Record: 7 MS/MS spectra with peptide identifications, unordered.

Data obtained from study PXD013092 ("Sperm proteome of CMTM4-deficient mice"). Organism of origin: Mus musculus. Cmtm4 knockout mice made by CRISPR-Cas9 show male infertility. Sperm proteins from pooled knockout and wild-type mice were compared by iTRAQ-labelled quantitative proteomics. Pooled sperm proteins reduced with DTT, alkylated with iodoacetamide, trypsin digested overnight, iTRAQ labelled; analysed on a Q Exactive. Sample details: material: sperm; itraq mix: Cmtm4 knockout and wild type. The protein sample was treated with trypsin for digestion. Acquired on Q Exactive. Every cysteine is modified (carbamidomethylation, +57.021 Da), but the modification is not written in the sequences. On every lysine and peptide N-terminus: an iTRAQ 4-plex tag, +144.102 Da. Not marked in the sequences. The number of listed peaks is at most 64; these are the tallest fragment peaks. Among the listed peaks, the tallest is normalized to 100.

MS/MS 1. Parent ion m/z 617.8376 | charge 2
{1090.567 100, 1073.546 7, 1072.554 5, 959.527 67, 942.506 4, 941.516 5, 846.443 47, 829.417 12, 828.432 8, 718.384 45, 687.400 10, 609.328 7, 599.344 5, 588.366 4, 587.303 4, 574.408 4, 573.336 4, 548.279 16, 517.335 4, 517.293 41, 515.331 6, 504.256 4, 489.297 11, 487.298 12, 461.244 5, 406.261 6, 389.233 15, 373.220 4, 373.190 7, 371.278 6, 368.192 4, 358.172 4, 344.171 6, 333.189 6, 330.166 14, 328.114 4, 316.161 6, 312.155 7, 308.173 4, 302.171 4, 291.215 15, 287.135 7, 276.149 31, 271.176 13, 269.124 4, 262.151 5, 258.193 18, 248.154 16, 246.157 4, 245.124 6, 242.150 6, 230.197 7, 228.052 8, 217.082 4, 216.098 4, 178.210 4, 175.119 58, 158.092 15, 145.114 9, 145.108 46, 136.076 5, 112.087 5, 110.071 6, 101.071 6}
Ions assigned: 175.119 -> y(1) +R, 262.151 -> y(2) +S, 333.189 -> y(3) +A, 461.244 -> y(4) +Q, 548.279 -> y(5) +S, 718.384 -> y(7) +VA, 846.443 -> y(8) +Q, 959.527 -> y(9) +L, 276.149 -> b(1) +M, 389.233 -> b(2) +L, 517.293 -> b(3) +Q, 687.400 -> b(5) +VA, 158.092 -> y(1)-NH3, 245.124 -> y(2)-NH3, 316.161 -> y(3)-NH3, 828.432 -> y(8)-H2O, 829.417 -> y(8)-NH3, 941.516 -> y(9)-H2O, 942.506 -> y(9)-NH3, 248.154 -> a(1), 489.297 -> a(3), 609.328 -> parent-NH3++, 216.098 -> int. SQ, 242.150 -> int. LQ, 269.124 -> int. ASQ-H2O, 287.135 -> int. ASQ, 358.172 -> int. ASQA, 101.071 -> Q immonium, 112.087 -> R-NH3 immonium, 145.108 -> cleaved tag
Leading candidate: MLQVASQASR [0.99]
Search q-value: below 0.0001
Observed mass: 1233.661 Da
Residues the ladder does not order: V4-A5

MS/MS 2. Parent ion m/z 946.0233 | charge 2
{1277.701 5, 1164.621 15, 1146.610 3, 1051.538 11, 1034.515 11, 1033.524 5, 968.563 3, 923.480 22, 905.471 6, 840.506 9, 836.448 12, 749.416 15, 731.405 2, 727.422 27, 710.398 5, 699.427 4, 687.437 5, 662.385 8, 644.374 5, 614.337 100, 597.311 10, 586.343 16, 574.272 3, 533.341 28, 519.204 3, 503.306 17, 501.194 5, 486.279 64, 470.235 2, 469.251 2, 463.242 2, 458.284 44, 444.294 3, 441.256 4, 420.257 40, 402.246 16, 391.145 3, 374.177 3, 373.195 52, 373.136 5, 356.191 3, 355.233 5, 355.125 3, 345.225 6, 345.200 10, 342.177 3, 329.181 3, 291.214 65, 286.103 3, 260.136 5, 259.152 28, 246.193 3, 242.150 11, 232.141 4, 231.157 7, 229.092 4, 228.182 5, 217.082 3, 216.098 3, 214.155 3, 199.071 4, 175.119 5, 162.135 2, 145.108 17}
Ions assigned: 291.214 -> y(1) +K, 420.257 -> y(2) +E, 533.341 -> y(3) +I, 662.385 -> y(4) +E, 749.416 -> y(5) +S, 836.448 -> y(6) +S, 923.480 -> y(7) +S, 1051.538 -> y(8) +Q, 1164.621 -> y(9) +I, 1277.701 -> y(10) +I, 259.152 -> b(1) +N, 373.195 -> b(2) +N, 486.279 -> b(3) +L, 614.337 -> b(4) +Q, 727.422 -> b(5) +I, 840.506 -> b(6) +I, 968.563 -> b(7) +Q, 402.246 -> y(2)-H2O, 644.374 -> y(4)-H2O, 731.405 -> y(5)-H2O, 905.471 -> y(7)-H2O, 1033.524 -> y(8)-H2O, 1034.515 -> y(8)-NH3, 1146.610 -> y(9)-H2O, 469.251 -> b(3)-NH3, 597.311 -> b(4)-NH3, 710.398 -> b(5)-NH3, 231.157 -> a(1), 345.200 -> a(2), 458.284 -> a(3), 586.343 -> a(4), 699.427 -> a(5), 199.071 -> int. SE-H2O, 214.155 -> int. LQ-CO, 216.098 -> int. QS, 217.082 -> int. SE, 242.150 -> int. LQ, 329.181 -> int. IQS, 355.233 -> int. LQI, 356.191 -> int. NLQ, 391.145 -> int. SSSE, 145.108 -> cleaved tag
Leading candidate: NNLQIIQSSSEIEK [0.99]
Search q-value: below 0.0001
Observed mass: 1890.032 Da
Residues the ladder does not order: none

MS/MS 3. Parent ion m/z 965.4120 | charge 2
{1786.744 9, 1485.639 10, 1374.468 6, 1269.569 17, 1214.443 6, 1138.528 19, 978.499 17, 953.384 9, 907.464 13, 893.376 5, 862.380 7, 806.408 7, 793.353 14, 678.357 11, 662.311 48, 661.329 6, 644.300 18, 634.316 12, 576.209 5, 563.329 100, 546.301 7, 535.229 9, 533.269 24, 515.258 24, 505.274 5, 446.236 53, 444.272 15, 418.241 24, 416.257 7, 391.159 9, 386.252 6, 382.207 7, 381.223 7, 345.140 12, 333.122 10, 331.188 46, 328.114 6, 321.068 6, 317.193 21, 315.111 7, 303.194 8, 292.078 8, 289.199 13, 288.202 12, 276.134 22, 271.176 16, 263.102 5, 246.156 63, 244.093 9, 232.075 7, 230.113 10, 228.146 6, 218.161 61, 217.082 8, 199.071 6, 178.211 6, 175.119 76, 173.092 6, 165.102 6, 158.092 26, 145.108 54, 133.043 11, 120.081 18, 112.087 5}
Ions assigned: 175.119 -> y(1) +R, 246.156 -> y(2) +A, 535.229 -> y(4) +CE, 893.376 -> y(8), 331.188 -> b(1) +W, 444.272 -> b(2) +I, 158.092 -> y(1)-NH3, 228.146 -> y(2)-H2O, 303.194 -> a(1), 230.113 -> int. GAT, 112.087 -> R-NH3 immonium, 133.043 -> C(cam) immonium, 145.108 -> cleaved tag
Leading candidate: WIICCCGATECEAR [0.90]
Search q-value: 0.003
Observed mass: 1928.809 Da
Residues the ladder does not order: I3-C6, G7-E10, C11-E12

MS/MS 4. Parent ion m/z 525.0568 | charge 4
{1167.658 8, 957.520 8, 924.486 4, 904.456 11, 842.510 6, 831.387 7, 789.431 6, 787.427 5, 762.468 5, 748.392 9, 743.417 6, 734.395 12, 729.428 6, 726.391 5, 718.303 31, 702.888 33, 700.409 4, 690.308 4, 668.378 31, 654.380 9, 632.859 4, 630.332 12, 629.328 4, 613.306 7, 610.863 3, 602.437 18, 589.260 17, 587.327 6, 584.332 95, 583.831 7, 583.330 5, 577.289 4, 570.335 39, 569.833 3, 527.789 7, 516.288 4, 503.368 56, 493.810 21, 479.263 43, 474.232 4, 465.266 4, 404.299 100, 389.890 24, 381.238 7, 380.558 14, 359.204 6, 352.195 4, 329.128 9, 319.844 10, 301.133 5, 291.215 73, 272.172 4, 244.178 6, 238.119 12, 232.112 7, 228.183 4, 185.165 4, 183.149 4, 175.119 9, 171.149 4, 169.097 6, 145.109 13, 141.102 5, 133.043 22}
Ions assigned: 291.215 -> y(1) +K, 404.299 -> y(2) +L, 503.368 -> y(3) +V, 602.437 -> y(4) +V, 762.468 -> y(5) +C, 244.178 -> b(1) +V, 381.238 -> b(2) +H, 957.520 -> b(6), 479.263 -> b(6)++, 319.844 -> b(6)+++, 527.789 -> b(7)++ +P, 352.195 -> b(7)+++, 1167.658 -> b(8) +I, 584.332 -> b(8)++, 389.890 -> b(8)+++, 632.859 -> b(9)++ +P, 668.378 -> b(10)++ +A, 748.392 -> b(11)++ +C, 141.102 -> int. PA-CO, 169.097 -> int. PA, 329.128 -> int. PAC, 577.289 -> int. SCGK, 133.043 -> C(cam) immonium, 145.109 -> cleaved tag
Leading candidate: VHSCGKPIPACVVLK [0.99]
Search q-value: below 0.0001
Observed mass: 2096.198 Da
Residues the ladder does not order: S3-K6

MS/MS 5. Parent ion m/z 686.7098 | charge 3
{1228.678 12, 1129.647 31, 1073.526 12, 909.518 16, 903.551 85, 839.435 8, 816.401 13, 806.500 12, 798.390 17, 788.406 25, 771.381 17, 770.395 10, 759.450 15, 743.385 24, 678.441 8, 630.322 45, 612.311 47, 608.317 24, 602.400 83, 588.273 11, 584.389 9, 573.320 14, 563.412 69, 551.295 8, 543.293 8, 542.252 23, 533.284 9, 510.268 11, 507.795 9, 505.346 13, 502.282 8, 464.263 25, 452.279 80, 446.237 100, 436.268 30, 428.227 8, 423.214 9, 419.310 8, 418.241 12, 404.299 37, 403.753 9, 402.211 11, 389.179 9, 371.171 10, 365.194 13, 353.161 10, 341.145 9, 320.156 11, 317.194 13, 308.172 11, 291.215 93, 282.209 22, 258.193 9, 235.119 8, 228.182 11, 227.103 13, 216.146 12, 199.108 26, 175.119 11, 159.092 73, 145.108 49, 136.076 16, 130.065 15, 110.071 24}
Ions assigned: 291.215 -> y(1) +K, 563.412 -> y(2) +K, 282.209 -> y(2)++, 678.441 -> y(3) +D, 806.500 -> y(5) +GA, 403.753 -> y(5)++, 903.551 -> y(6) +P, 452.279 -> y(6)++, 1129.647 -> y(8) +PE, 216.146 -> b(1) +A, 317.194 -> b(2) +T, 446.237 -> b(3) +E, 543.293 -> b(4) +P, 630.322 -> b(5) +S, 816.401 -> b(6) +W, 507.795 -> y(7)-H2O++, 428.227 -> b(3)-H2O, 612.311 -> b(5)-H2O, 798.390 -> b(6)-H2O, 418.241 -> a(3), 788.406 -> a(6), 199.108 -> int. EP-CO, 227.103 -> int. EP, 341.145 -> int. PGAD, 353.161 -> int. PSW-H2O, 371.171 -> int. PSW, 159.092 -> W immonium, 145.108 -> cleaved tag
Leading candidate: ATEPSWIPEPGADKK [0.99]
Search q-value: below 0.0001
Observed mass: 2057.108 Da
Residues the ladder does not order: P8-E9, G11-A12

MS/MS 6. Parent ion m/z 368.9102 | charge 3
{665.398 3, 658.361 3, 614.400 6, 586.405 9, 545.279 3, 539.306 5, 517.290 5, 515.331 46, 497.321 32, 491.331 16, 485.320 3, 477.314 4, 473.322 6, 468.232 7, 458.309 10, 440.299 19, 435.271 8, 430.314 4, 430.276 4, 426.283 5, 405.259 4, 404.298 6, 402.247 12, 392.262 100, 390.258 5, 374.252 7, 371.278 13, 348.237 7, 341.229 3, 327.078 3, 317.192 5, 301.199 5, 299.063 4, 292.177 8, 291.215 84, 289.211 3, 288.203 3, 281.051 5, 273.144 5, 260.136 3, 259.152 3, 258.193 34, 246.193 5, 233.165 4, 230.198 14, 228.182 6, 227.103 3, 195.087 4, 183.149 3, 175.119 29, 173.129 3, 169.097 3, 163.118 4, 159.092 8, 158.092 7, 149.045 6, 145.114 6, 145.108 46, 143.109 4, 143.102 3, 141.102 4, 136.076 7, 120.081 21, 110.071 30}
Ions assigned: 291.215 -> y(1) +K, 392.262 -> y(2) +T, 491.331 -> y(3) +V, 258.193 -> b(1) +I, 371.278 -> b(2) +L, 458.309 -> b(3) +S, 515.331 -> b(4) +G, 614.400 -> b(5) +V, 374.252 -> y(2)-H2O, 473.322 -> y(3)-H2O, 440.299 -> b(3)-H2O, 497.321 -> b(4)-H2O, 230.198 -> a(1), 430.314 -> a(3), 586.405 -> a(5), 145.108 -> cleaved tag
Leading candidate: ILSGVVTK [0.99]
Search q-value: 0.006
Observed mass: 1103.709 Da
Residues the ladder does not order: none

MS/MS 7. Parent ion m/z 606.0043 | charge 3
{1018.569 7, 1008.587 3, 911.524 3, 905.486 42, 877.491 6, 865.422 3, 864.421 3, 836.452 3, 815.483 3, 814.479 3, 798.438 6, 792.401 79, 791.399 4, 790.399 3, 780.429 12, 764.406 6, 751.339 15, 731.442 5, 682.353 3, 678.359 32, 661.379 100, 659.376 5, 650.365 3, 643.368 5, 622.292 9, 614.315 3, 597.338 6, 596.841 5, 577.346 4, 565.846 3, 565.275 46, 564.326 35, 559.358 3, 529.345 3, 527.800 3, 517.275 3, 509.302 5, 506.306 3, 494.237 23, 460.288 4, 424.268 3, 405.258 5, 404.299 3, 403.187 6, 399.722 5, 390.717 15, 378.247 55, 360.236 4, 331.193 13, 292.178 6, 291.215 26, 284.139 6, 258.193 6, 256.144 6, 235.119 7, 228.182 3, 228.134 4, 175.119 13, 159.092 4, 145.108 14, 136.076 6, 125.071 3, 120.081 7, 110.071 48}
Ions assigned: 291.215 -> y(1) +K, 378.247 -> y(2) +S, 564.326 -> y(3) +W, 661.379 -> y(4) +P, 331.193 -> y(4)++, 798.438 -> y(5) +H, 399.722 -> y(5)++, 911.524 -> y(6) +I, 292.178 -> b(1) +F, 494.237 -> b(3) +SD, 565.275 -> b(4) +A, 678.359 -> b(5) +I, 792.401 -> b(6) +N, 905.486 -> b(7) +L, 1018.569 -> b(8) +I, 360.236 -> y(2)-H2O, 643.368 -> y(4)-H2O, 780.429 -> y(5)-H2O, 390.717 -> y(5)-H2O++, 650.365 -> a(5), 764.406 -> a(6), 877.491 -> a(7), 228.134 -> int. IN, 235.119 -> int. HP, 256.144 -> int. PW-CO, 284.139 -> int. PW, 110.071 -> H immonium, 120.081 -> F immonium, 159.092 -> W immonium, 145.108 -> cleaved tag
Leading candidate: FSDAINLIHPWSK [0.99]
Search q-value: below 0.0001
Observed mass: 1814.991 Da
Residues the ladder does not order: S2-D3